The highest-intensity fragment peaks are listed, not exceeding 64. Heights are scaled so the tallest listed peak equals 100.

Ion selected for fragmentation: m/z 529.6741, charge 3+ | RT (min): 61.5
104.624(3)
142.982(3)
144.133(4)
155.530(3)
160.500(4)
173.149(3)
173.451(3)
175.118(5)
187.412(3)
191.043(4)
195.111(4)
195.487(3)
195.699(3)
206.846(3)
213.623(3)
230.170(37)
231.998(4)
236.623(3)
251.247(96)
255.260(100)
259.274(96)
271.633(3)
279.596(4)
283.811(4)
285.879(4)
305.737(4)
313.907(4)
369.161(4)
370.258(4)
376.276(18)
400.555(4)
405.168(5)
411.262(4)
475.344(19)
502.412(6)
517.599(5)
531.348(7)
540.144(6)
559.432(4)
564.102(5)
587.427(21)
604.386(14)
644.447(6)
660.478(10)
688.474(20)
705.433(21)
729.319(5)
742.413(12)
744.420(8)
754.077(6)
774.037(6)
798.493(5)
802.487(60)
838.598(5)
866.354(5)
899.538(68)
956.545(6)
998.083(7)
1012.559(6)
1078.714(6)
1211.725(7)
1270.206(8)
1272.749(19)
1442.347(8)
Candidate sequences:
1) (+229.16)-K(+229.16)TPPTEVK(+229.16): 99%
Modified residues: a TMT 6/10/11-plex tag on the N-terminus, a TMT 6/10/11-plex tag on K1 and a TMT 6/10/11-plex tag on K8 | Molecular formula: C64[13C]12H130N13[15N]3O19 | Calculated mass: 1586.0012 Da | Mass error: -0.4 ppm | Matched intensity: 35% | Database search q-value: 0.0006 | Protein: Uncharacterized protein (MGAL_10B018108, A0A8B6ES13) | Residues: 20-27 | Taxon: Mytilus galloprovincialis | Precursor neutral mass: 1586.000 Da
Identified fragments: 899.538 y6 | 802.487 y5 | 230.170 whole tag | 587.427 b1 | 705.433 y4 | 688.474 b2 | 475.344 y2 | 376.276 y1 | 604.386 y3 | 660.478 a2 | 559.432 a1

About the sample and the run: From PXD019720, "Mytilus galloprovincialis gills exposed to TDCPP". The sample originates from Mytilus galloprovincialis. Conditions of this sample: run type: fraction series; material: gills; mixed conditions: control, solvent control (acetone) and TDCPP 10 µg/L at 7 and 28 days; extract: high pH reversed-phase peptide fraction; fraction: fraction 6. Enzymatic digestion was performed using trypsin. Acquisition instrument: LTQ Orbitrap Elite.